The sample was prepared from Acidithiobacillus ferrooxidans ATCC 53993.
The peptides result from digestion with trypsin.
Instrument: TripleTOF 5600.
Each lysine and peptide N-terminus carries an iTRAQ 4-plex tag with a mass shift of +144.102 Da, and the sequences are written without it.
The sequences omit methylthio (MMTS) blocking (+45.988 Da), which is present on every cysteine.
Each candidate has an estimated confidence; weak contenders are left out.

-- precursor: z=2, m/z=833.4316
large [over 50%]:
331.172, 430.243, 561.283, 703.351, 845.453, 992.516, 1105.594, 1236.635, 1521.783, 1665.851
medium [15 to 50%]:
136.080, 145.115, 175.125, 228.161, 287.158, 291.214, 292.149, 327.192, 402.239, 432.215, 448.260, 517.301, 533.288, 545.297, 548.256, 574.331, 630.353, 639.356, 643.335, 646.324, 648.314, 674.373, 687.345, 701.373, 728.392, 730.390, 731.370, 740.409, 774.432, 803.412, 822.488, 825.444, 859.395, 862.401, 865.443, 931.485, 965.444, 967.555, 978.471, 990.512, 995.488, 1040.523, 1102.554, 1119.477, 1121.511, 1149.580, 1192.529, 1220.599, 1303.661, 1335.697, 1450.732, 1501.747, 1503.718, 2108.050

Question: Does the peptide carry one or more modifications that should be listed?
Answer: Negative.

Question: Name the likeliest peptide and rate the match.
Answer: ADVMLFGSAGGVIER
How sure: high, 99%

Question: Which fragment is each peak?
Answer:
y6 630.353
y9 845.453
y10 992.516
y11 1105.594
y12 1236.635
y13 1335.697
y14 1450.732
b2 331.172
b3 430.243
b4 561.283
b5 674.373
b6-H2O 803.412
a3 402.239
a4 533.288